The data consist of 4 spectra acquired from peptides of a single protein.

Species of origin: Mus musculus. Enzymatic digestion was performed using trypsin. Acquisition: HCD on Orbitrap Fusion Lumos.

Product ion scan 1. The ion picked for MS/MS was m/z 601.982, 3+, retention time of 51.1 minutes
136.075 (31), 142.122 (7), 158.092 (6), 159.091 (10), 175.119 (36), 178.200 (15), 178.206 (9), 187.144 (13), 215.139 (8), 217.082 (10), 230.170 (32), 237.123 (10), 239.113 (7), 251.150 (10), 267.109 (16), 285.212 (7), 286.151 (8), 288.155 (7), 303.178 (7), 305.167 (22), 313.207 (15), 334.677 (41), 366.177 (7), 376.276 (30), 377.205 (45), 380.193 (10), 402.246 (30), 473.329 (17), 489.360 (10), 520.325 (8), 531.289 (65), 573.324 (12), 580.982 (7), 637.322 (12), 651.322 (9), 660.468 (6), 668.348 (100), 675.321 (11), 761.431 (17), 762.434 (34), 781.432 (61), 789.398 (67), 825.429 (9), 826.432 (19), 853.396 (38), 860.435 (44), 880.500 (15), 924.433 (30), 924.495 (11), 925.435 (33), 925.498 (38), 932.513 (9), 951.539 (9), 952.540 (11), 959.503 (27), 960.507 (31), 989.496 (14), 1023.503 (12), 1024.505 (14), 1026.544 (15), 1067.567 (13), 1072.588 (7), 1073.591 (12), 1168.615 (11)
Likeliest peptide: [TMT6plex]-M[Oxidation]PYTDAVIHEVQR
Confidence in the match: 0.99
Alternatives: none
Ion assignments: {"y5": 668.348, "b5-CH4SO": 789.398, "y4": 531.289, "y6": 781.432, "b1": 377.205, "b6-CH4SO": 860.435, "y5^2+": 334.677, "b5": 853.396, "y1": 175.119, "b6 13C": 925.435, "intact tag": 230.170, "imm(Y)": 136.075, "b7-CH4SO 13C": 960.507, "y3": 402.246, "b6": 924.433, "b7-CH4SO": 959.503, "internal HE": 267.109, "y7": 880.500, "b7 13C": 1024.505, "b3-CH4SO": 573.324, "b3": 637.322, "b7": 1023.503, "internal TD": 217.082, "internal IHE": 380.193, "internal IH": 251.150, "y5-NH3": 651.322, "y8": 951.539, "y2-NH3": 286.151, "b8-CH4SO": 1072.588, "y2": 303.178, "internal HEV": 366.177, "internal HE-CO": 239.113, "y1-NH3": 158.092}

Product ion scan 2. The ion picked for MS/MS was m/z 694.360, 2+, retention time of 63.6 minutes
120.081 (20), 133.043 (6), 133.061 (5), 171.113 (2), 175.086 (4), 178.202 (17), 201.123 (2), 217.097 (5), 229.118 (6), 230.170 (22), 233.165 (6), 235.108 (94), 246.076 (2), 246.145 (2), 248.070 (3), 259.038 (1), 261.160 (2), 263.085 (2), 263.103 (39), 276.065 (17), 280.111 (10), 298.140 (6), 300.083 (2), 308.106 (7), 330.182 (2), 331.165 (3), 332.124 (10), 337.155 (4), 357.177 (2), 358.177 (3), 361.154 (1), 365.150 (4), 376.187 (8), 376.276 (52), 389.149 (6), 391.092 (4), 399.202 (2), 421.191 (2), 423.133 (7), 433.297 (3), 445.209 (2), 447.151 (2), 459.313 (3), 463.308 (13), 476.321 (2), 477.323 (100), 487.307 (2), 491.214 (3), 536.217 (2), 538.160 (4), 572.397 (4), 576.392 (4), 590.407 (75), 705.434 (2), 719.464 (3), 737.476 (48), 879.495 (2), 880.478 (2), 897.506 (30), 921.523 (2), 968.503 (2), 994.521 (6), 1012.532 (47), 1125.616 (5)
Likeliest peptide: DFIDC[Carbamidomethyl]FLTK[TMT6plex]
Confidence in the match: 0.99
Alternatives: none
Ion assignments: {"y2": 477.323, "a2": 235.108, "y3": 590.407, "y1": 376.276, "y4": 737.476, "y6": 1012.532, "b2": 263.103, "y5": 897.506, "intact tag": 230.170, "imm(F)": 120.081, "internal DC[Carbamidomethyl]": 276.065, "internal C[Carbamidomethyl]F-CO": 280.111, "b3": 376.187, "internal C[Carbamidomethyl]F": 308.106, "internal DC[Carbamidomethyl]F": 423.133, "internal FI-CO": 233.165, "internal ID": 229.118, "imm(C(cam))": 133.043, "internal IDC[Carbamidomethyl]": 389.149, "y6-H2O": 994.521, "y7": 1125.616, "y3-H2O": 572.397, "y2-H2O": 459.313, "b4": 491.214, "internal DC[Carbamidomethyl]-CO": 248.070, "y4-H2O": 719.464, "b3-H2O": 358.177, "internal FI": 261.160, "y5-NH3": 880.478, "internal FIDC[Carbamidomethyl]": 536.217, "y5-H2O": 879.495, "internal C[Carbamidomethyl]FL": 421.191, "internal ID-CO": 201.123}

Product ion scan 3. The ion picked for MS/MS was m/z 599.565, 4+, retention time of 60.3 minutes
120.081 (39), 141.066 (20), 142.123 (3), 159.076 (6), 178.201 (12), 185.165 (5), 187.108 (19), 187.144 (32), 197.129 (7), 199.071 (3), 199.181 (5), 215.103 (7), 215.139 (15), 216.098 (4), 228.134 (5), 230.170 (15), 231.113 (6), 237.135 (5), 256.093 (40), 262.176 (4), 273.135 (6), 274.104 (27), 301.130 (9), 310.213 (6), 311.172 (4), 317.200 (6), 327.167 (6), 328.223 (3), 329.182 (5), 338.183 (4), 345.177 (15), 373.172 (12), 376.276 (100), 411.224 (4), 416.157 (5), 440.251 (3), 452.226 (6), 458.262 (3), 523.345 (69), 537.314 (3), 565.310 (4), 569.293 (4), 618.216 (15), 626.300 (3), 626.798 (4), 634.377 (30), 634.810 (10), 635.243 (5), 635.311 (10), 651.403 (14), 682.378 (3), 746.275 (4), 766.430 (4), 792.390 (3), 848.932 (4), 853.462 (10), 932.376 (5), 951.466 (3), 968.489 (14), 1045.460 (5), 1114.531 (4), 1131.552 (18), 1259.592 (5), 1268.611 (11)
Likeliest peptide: GTDVITLLNTVHYDSDQFK[TMT6plex]
Confidence in the match: 0.99
Alternatives: none
Ion assignments: {"y1": 376.276, "y2": 523.345, "b3-H2O": 256.093, "imm(F)": 120.081, "internal IT-CO": 187.144, "y3-NH3": 634.377, "b3": 274.104, "b2-H2O": 141.066, "internal DV-CO": 187.108, "y7": 1131.552, "intact tag": 230.170, "a4": 345.177, "internal IT": 215.139, "y6": 968.489, "y3": 651.403, "b4": 373.172, "y8": 1268.611, "y8^2+ 13C": 635.311, "y8^2+": 634.810, "y5": 853.462, "internal HY": 301.130, "internal IT-H2O": 197.129, "internal DV": 215.103, "internal NTVH": 452.226, "internal HY-CO": 273.135, "b2": 159.076, "internal ITL-H2O": 310.213, "internal VH": 237.135, "internal HYD": 416.157, "internal LNT": 329.182, "internal LN": 228.134, "internal TVH": 338.183, "b6-H2O": 569.293, "internal LNT-H2O": 311.172, "y4": 766.430, "y2^2+": 262.176, "y7-NH3": 1114.531, "internal NT": 216.098, "y8-NH3^2+ 13C": 626.798, "y6-NH3": 951.466, "b7-H2O": 682.378, "y8-NH3^2+": 626.300, "internal ITL": 328.223}

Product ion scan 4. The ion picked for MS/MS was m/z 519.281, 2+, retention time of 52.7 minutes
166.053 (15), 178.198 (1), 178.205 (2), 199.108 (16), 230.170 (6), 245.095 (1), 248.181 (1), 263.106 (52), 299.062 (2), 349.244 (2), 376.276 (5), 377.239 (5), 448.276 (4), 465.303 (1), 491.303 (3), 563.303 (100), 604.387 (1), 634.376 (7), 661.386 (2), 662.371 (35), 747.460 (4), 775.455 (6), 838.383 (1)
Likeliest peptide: [TMT6plex]-FADVIPM[Oxidation]
Confidence in the match: 0.99
Alternatives: none
Ion assignments: {"b3": 563.303, "y2": 263.106, "b4": 662.371, "y2-CH4SO": 199.108, "y1": 166.053, "a4": 634.376, "b5": 775.455, "intact tag": 230.170, "b1": 377.239, "a5": 747.460, "b2": 448.276, "a1": 349.244, "y2-H2O": 245.095}

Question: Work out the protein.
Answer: Cytochrome P450 2F2 (Cyp2f2, P33267).

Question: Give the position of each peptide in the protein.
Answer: DFIDCFLTK (263-271), MPYTDAVIHEVQR (346-358), FADVIPM (359-365), GTDVITLLNTVHYDSDQFK (385-403).

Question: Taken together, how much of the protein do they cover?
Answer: The coverage comes to 48 of 491 residues, or 10%.